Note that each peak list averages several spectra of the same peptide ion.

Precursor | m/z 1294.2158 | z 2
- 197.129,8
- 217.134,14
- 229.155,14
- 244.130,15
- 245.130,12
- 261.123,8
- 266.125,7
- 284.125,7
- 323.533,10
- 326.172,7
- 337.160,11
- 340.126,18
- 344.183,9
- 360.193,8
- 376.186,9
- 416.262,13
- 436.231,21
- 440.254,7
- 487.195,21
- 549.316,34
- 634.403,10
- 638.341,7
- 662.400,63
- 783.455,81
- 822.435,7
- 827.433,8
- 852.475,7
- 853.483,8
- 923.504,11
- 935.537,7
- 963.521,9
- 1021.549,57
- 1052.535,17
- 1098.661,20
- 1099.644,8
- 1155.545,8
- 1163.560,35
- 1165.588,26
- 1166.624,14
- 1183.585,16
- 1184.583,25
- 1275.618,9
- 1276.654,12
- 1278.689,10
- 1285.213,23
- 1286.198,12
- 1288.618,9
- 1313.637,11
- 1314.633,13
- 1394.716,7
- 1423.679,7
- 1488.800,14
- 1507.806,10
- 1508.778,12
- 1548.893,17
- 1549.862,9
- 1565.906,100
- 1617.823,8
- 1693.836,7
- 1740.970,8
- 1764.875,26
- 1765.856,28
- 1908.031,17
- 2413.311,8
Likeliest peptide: GHAAVLLPFDPVRDEVVLIEQ[Deamidated]IR, good
Mods: deamidation on Q21
Chemical formula: C118H191N31O34
Calculated monoisotopic mass: 2586.4170 Da
Bonds covered: 8 of 22
Protein: ADP-ribose pyrophosphatase (nudF, Q93K97)
Protein positions: 57-79
Taxon: Escherichia coli
Residues the ladder does not order: G1-A3, P8-D10, P11-D14, E15-I22
Identified fragments:
- 197.129,8 (?)
- 217.134,14 (?)
- 229.155,14 (?)
- 244.130,15 (?)
- 245.130,12 (?)
- 261.123,8 (?)
- 266.125,7 (b3)
- 284.125,7 (?)
- 323.533,10 (?)
- 326.172,7 (?)
- 337.160,11 (b4)
- 340.126,18 (?)
- 344.183,9 (?)
- 360.193,8 (?)
- 376.186,9 (?)
- 416.262,13 (?)
- 436.231,21 (b5)
- 440.254,7 (?)
- 487.195,21 (?)
- 549.316,34 (b6)
- 634.403,10 (a7)
- 638.341,7 (?)
- 662.400,63 (b7)
- 783.455,81 (?)
- 822.435,7 (?)
- 827.433,8 (?)
- 852.475,7 (?)
- 853.483,8 (?)
- 923.504,11 (?)
- 935.537,7 (?)
- 963.521,9 (y16++)
- 1021.549,57 (b10)
- 1052.535,17 (?)
- 1098.661,20 (?)
- 1099.644,8 (y9)
- 1155.545,8 (?)
- 1163.560,35 (?)
- 1165.588,26 (?)
- 1166.624,14 (?)
- 1183.585,16 (?)
- 1184.583,25 (?)
- 1275.618,9 (?)
- 1276.654,12 (?)
- 1278.689,10 (?)
- 1285.213,23 (p-H2O++)
- 1286.198,12 (?)
- 1288.618,9 (?)
- 1313.637,11 (?)
- 1314.633,13 (?)
- 1394.716,7 (?)
- 1423.679,7 (?)
- 1488.800,14 (b14)
- 1507.806,10 (?)
- 1508.778,12 (?)
- 1548.893,17 (?)
- 1549.862,9 (y13-NH3)
- 1565.906,100 (?)
- 1617.823,8 (?)
- 1693.836,7 (?)
- 1740.970,8 (?)
- 1764.875,26 (?)
- 1765.856,28 (?)
- 1908.031,17 (y16-H2O)
- 2413.311,8 (b22)

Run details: The biological source of the sample is Escherichia coli. Fragmented by HCD.